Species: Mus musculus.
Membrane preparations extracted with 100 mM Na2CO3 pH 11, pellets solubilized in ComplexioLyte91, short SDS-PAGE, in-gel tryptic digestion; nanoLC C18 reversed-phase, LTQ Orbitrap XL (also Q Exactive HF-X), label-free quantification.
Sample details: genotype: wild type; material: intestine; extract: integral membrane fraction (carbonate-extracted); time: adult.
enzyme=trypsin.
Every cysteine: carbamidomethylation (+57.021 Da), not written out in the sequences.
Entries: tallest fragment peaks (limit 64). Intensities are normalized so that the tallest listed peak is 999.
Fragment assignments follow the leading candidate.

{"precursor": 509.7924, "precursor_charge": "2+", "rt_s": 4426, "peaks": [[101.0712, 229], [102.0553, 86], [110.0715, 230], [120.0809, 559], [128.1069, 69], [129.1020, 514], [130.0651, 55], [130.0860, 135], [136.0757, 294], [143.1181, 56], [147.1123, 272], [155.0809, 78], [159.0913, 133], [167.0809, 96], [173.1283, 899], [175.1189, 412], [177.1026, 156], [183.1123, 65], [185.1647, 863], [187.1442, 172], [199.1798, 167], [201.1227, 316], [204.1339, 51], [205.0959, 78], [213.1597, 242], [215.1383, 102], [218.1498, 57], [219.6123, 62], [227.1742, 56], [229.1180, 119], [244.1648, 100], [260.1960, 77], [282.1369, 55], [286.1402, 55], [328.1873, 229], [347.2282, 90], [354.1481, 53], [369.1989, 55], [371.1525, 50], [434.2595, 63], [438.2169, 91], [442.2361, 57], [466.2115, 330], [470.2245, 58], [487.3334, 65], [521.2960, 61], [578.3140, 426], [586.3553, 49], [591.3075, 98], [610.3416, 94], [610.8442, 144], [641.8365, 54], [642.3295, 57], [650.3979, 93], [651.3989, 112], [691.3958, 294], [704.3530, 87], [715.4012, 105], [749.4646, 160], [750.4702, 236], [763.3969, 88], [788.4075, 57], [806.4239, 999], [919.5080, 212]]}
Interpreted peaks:
ion	m/z
y1	147.11
y2	260.20
y3	347.23
y4	434.26
y5	521.30
y6	578.31
y7	691.40
y8	806.42
y9	919.51
b2	213.16
b3	328.19
y1-H2O	129.10
y1-NH3	130.09
y8-H2O	788.41
a2	185.16
internal-DLG	286.14
Top candidate: VLDLGSSSLK - very high, 99%
Modified residues: none; Chemical formula: C44H79N11O16; Explained intensity: 40%; Bonds covered: 9 of 9; Organism: Mus musculus